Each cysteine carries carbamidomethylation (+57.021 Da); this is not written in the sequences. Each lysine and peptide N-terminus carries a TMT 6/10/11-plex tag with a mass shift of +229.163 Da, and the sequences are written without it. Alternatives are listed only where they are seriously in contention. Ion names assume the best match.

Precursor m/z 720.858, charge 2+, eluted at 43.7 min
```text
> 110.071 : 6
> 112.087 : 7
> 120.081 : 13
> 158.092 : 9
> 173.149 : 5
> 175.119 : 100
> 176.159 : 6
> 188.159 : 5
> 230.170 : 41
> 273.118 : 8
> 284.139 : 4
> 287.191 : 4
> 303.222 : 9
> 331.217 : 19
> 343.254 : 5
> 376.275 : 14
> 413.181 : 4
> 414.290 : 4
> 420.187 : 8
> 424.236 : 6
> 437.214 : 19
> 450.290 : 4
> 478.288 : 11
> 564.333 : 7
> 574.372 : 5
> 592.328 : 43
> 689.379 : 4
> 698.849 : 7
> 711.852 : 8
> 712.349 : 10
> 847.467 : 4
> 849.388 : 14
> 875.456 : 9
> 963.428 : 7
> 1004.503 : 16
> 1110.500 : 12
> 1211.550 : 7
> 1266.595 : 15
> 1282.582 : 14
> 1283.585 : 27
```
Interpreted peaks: [(175.119, "y1"), (437.214, "y3"), (849.388, "y6"), (963.428, "y7"), (1110.500, "y8"), (331.217, "b1"), (478.288, "b2"), (592.328, "b3"), (689.379, "b4"), (875.456, "b5"), (1004.503, "b6"), (1266.595, "b8"), (158.092, "y1-NH3"), (273.118, "y2-NH3"), (420.187, "y3-NH3"), (303.222, "a1"), (450.290, "a2"), (564.333, "a3"), (847.467, "a5"), (711.852, "precursor-H2O++"), (712.349, "precursor-NH3++"), (284.139, "PW internal"), (413.181, "PWE internal"), (112.087, "immonium R-NH3"), (120.081, "immonium F"), (230.170, "cleaved tag")]
ID: TFNPWEFDR
Chance of being right: 0.99
Theoretical neutral mass: 1439.7037 Da; From protein: Alpha-1,4 glucan phosphorylase (DQK91_00720, A0A6P1ZKK9); Observed mass: 1439.701 Da

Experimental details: Origin (species): Oceanidesulfovibrio marinus. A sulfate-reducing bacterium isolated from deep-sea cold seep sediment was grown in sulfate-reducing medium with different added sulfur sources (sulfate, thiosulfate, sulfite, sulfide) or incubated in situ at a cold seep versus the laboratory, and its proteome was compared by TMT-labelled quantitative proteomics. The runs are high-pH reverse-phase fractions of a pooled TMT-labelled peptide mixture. Experimental condition: run type: fraction series; strain: CS1; material: cells. Digest: trypsin. MS/MS on Q Exactive Plus, fragmentation by HCD.